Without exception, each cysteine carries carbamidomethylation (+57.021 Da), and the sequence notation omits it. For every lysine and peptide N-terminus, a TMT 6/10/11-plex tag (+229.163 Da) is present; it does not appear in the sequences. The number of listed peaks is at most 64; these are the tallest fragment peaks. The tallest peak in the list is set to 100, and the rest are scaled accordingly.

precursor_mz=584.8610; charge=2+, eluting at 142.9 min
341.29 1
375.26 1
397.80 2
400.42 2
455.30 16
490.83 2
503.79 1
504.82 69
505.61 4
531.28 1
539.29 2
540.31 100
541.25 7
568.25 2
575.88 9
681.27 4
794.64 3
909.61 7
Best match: AVPAILDVAA 90%
Modifications: only the fixed ones
Chemical formula: C51[13C]4H94N11[15N]O15
Monoisotopic mass: 1167.7066 Da
Precursor mass error: +0.7 ppm
Cleavages seen: 5 of 9
From protein: Phosphoglycerate dehydrogenase (PAPYR_6384, A0ABQ8UHT1)
Organism: Paratrimastix pyriformis
Specificity: one end was not made by the enzyme
Order taken from the database: A1-V2, P3-A4, V8-A10
Fragment assignments: 375.26 y4, 400.42 b2, 540.31 a4, 568.25 b4, 575.88 precursor-H2O 2+, 681.27 b5, 794.64 b6, 909.61 b7

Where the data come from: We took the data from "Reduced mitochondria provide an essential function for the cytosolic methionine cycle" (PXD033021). The sample derives from Paratrimastix pyriformis. Proteins were subjected to digestion with trypsin. MS/MS on Orbitrap Fusion, fragmentation by CID. The fragment scans are low resolution (about ±0.5 m/z).